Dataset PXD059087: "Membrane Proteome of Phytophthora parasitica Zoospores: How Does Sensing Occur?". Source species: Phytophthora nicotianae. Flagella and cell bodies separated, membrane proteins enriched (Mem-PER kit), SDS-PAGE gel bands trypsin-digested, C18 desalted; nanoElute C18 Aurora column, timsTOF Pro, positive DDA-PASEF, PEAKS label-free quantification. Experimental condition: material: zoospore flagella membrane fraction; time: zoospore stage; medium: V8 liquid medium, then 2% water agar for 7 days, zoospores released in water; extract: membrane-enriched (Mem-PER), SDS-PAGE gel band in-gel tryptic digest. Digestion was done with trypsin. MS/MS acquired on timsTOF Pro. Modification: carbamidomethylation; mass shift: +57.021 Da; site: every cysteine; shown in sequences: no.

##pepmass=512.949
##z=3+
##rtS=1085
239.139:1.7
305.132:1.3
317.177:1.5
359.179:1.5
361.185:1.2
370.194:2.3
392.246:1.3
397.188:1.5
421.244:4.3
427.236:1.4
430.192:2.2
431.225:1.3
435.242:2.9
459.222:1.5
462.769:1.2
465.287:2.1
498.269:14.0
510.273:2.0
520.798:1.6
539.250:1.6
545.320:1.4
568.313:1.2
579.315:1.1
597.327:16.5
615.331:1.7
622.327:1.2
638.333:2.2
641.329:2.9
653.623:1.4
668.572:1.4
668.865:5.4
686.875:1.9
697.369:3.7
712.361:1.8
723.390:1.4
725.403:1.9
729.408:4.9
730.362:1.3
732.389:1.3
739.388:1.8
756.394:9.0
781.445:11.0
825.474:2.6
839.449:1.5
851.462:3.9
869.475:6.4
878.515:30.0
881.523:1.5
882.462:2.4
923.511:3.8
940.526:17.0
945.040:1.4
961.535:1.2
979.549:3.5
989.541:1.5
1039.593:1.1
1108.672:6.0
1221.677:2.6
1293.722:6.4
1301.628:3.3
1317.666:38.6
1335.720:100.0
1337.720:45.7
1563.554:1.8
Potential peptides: {"SLNDKTPLAVTYSK": 0.99}
Formula: C68H113N17O23 | Calculated mass: 1535.8195 Da | Bonds covered: 9 of 13 | Observed mass: 1535.825 Da
Labelled peaks: 597.327 y(5) | 781.445 y(7) | 878.515 y(8) | 979.549 y(9) | 668.865 y(12)²⁺ | 725.403 y(13)²⁺ | 430.192 b(4) | 756.394 b(7) | 869.475 b(8) | 435.242 b(8)²⁺ | 940.526 b(9) | 1039.593 b(10) | 579.315 y(5)-H2O | 961.535 y(9)-H2O | 545.320 y(10)-H2O²⁺ | 641.329 b(6)-H2O | 851.462 b(8)-H2O | 459.222 internal NDKT